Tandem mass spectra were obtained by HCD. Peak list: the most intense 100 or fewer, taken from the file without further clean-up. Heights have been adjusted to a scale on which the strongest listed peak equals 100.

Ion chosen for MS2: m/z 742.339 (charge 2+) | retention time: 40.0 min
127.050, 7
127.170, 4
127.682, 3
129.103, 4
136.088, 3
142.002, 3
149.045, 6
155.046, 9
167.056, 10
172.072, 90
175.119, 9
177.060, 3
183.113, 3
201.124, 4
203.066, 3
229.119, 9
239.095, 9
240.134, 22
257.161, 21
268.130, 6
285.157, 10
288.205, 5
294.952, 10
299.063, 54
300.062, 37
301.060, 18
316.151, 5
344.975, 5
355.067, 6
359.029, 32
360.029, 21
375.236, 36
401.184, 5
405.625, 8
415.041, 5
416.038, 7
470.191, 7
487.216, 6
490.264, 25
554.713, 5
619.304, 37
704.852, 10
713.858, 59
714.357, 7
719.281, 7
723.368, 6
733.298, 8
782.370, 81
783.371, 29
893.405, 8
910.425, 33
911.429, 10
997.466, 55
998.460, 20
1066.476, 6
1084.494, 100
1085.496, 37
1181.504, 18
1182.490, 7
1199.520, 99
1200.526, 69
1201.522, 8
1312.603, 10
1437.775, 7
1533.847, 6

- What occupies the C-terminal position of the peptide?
  Arginine, symbol R.

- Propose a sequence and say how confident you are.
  {"GNIDSSQYEDSLR": "99%"}

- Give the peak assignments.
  {"1084.49": "y9", "1199.52": "y10", "172.07": "b2", "782.37": "y6", "1200.53": "y10 iso1", "997.47": "y8", "1085.50": "y9 iso1", "619.30": "y5", "375.24": "y3", "910.43": "y7", "783.37": "y6 iso1", "490.26": "y4", "257.16": "a3", "1181.50": "y10-H2O", "1312.60": "y11", "911.43": "y7 iso1", "285.16": "b3", "155.05": "b2-NH3", "229.12": "int. ID", "175.12": "y1", "893.41": "y7-NH3", "1201.52": "y10 iso2", "1182.49": "y10-NH3", "470.19": "b5-NH3", "268.13": "b3-NH3", "487.22": "b5", "1066.48": "y9-H2O", "316.15": "int. IDS", "288.21": "y2", "201.12": "int. SL", "203.07": "int. DS", "183.11": "int. SL-H2O"}

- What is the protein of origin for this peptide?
  Paired amphipathic helix protein Sin3a (SIN3A, Q96ST3), residues 972 to 984.